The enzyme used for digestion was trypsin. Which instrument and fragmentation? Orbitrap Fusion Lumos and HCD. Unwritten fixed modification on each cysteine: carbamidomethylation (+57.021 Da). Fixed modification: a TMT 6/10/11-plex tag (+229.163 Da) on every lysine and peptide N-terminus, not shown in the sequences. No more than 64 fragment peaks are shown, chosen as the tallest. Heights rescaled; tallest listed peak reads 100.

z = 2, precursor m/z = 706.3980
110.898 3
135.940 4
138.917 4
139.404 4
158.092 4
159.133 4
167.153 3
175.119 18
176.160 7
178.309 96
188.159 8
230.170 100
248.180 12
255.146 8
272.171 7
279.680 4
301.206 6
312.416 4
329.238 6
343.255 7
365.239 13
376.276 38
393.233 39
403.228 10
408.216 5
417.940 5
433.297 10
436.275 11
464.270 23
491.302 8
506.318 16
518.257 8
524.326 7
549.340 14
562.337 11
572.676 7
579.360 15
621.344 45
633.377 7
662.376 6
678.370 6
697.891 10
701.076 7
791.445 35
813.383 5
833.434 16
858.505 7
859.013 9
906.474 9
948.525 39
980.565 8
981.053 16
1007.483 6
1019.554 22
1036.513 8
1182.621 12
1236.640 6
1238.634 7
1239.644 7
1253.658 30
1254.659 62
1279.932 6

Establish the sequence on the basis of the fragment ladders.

A neutral mass of 1410.781 Da follows from the precursor at m/z 706.3980 with charge 2+.

y series, reading in from the C-terminus, initial value water plus a proton (19.018):
y1 376.276: +357.258 = K(+229.16)
y2 491.302: +115.026 = D
y3 562.337: +71.035 = A
y4 633.377: +71.040 = A
y6 791.445: +158.068 = a gap that could be A + S, or G + T
y7 906.474: +115.029 = a gap consistent with D
y8 1019.554: +113.080 = L/I
How far from the last y ion to MH+? 392.23 = Y with the terminal +229.16

The b ions, taken from the N-terminus, build up from a proton (1.007):
b1 393.233: +392.226 = Y with the terminal +229.16
b2 506.318: +113.085 = L/I
b3 621.344: +115.026 = a gap consistent with D
b4 678.370: +57.026 = G
b? 1036.513: +358.143 = an unread stretch
Last b -> MH+ - H2O (whole peptide): 357.27 = K(+229.16)

Given the precursor mass, the b ion at 678.370 and the y ion at 633.377 break bonds that are 101.05 apart: T

These singly charged ions give only part of the sequence: YL<gap 115.026>GTAADK. Any L could be I.

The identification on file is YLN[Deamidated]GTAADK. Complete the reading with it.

115.026: N[Deamidated], 115.027 by calculation
Total: 1410.776 Da calculated, 1410.781 Da from the precursor.

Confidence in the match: firm
Explained peaks: whole tag (230.170); a1 (365.239); y1 (376.276); b1 (393.233); y2 (491.302); b2 (506.318); y3 (562.337); b3 (621.344); y4 (633.377); b4 (678.370); y6 (791.445); y7 (906.474); y8 (1019.554); b8 (1036.513)